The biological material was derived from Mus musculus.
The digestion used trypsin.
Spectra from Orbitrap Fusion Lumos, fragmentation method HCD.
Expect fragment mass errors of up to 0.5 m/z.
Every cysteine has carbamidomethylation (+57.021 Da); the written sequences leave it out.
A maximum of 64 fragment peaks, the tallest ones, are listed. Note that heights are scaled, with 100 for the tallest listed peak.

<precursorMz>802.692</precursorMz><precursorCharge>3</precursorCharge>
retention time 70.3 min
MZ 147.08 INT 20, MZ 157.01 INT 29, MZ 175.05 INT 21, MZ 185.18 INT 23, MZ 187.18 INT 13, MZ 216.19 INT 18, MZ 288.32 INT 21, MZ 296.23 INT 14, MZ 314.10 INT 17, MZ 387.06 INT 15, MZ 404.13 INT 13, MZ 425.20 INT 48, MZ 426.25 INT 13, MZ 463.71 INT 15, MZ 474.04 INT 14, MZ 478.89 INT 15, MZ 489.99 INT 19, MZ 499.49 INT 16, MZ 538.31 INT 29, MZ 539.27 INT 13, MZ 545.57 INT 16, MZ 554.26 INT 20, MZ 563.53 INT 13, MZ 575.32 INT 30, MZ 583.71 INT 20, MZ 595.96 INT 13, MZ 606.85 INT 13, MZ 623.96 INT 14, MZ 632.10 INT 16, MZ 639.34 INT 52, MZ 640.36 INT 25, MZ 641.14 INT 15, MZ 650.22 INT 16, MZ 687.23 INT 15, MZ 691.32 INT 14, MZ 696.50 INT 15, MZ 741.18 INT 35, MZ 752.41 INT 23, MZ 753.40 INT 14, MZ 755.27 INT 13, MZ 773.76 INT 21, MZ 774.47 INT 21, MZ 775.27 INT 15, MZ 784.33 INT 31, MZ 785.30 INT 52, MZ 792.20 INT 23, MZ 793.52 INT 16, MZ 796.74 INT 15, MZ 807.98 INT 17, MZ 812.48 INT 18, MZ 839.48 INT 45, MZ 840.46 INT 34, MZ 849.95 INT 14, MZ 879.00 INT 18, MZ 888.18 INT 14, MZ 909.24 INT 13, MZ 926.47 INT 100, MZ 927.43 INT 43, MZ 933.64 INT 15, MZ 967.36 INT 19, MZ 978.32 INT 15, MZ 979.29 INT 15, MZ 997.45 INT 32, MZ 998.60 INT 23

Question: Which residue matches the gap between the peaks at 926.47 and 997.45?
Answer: The spacing comes out at 70.98. That corresponds to alanine (A), residue mass 71.04.

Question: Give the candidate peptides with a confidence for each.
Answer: SPECTGCGEESSQASSLTLHLR
How sure: high, 99%

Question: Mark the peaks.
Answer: 157.01: a2+ or y1-H2O+ | 175.05: y1+ | 185.18: b2+ | 314.10: b3+ | 425.20: y3+ | 426.25: y3+ M+1 | 463.71: y8++ | 474.04: b4+ | 538.31: y4+ | 539.27: y4+ M+1 | 575.32: b5+ | 606.85: y11++ | 632.10: b6+ | 639.34: y5+ | 640.36: y5+ M+1 | 650.22: y12++ | 741.18: b14++ | 752.41: y6+ | 753.40: y6+ M+1 | 784.33: b15++ | 792.20: b7+ | 796.74: parent-H2O+++ | 807.98: y15++ | 839.48: y7+ | 888.18: y16++ | 926.47: y8+ | 927.43: y8+ M+1 | 967.36: y18++ | 978.32: b9+ | 997.45: y9+ | 998.60: y9+ M+1

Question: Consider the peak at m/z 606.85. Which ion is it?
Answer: The ion y11++ accounts for m/z 606.85: the last 11 residues (SQASSLTLHLR), charge 2+.